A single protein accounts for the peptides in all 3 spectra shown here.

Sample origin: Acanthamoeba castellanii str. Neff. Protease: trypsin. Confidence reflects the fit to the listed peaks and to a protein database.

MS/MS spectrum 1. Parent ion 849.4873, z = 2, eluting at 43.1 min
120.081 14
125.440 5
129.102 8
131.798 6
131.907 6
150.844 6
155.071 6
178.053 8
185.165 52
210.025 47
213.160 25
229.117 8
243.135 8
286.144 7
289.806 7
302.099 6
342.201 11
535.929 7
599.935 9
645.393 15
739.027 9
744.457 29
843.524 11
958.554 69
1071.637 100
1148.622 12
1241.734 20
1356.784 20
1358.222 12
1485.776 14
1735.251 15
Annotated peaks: 1071.637 (y10), 958.554 (y9), 185.165 (a2), 744.457 (y7), 213.160 (b2), 1356.784 (y13), 1241.734 (y12), 645.393 (y6), 342.201 (b3), 843.524 (y8), 129.102 (y1-18), 229.117 (internal VE), 302.099 (internal EDG)
Possible identities:
1) LVEDGLIDVVLNGLTK (prob. 0.99)

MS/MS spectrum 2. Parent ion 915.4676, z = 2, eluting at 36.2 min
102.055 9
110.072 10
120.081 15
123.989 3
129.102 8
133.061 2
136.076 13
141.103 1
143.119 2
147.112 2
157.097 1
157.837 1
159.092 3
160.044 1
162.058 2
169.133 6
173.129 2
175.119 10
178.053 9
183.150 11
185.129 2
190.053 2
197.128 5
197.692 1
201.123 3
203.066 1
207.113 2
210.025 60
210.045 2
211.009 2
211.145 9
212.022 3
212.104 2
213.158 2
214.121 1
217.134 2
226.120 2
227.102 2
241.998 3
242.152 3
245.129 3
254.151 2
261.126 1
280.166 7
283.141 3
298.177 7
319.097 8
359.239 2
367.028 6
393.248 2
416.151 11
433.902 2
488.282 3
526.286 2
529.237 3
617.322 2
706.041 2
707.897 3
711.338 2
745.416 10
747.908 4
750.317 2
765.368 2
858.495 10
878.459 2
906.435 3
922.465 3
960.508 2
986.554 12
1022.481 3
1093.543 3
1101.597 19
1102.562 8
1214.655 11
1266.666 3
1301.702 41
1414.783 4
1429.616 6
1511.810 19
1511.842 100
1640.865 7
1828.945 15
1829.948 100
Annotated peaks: 1511.842 (y13), 1301.702 (y11), 1101.597 (y9), 986.554 (y8), 416.151 (b3), 1214.655 (y10), 858.495 (y7), 745.416 (y6), 175.119 (y1), 102.055 (immonium E), 319.097 (b2), 298.177 (internal PLS), 1640.865 (y14), 280.166 (internal PLS-18), 747.908 (y13-17^2), 1414.783 (y12), 529.237 (b4), 707.897 (y12^2), 488.282 (y4), 526.286 (internal PLSLD), 162.058 (a1), 617.322 (y5), 711.338 (b6-18), 359.239 (y3), 190.053 (b1)
Possible identities:
1) [Acetyl]-M[Oxidation]EPLSLDQLKEELAR (prob. 0.99)

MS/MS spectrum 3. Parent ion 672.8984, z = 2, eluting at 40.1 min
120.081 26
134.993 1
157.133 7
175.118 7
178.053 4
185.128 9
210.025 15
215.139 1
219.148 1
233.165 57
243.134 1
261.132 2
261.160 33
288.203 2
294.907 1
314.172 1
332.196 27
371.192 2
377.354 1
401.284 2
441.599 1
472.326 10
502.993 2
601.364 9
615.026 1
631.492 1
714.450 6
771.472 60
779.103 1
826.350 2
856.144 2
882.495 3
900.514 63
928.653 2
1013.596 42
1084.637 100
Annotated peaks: 1084.637 (y10), 900.514 (y8), 771.472 (y7), 233.165 (a2), 1013.596 (y9), 261.160 (b2), 332.196 (b3), 120.081 (immonium F), 472.326 (y4), 601.364 (y5), 185.128 (internal IA), 175.118 (y1), 157.133 (internal IA-28), 714.450 (y6), 882.495 (y8-18), 371.192 (internal ALEG), 288.203 (y2), 401.284 (y3), 215.139 (internal LE-28), 314.172 (internal ALE), 243.134 (internal LE)
Possible identities:
1) FIALEGLEAIIR (prob. 0.99)

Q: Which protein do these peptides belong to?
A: Vacuolar protein 8 (ACA1_119230, L8HMP1).

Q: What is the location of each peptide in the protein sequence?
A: MEPLSLDQLKEELAR (1-15), FIALEGLEAIIR (440-451), LVEDGLIDVVLNGLTK (541-556).

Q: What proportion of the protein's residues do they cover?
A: They account for 43 of the protein's 618 residues (7%).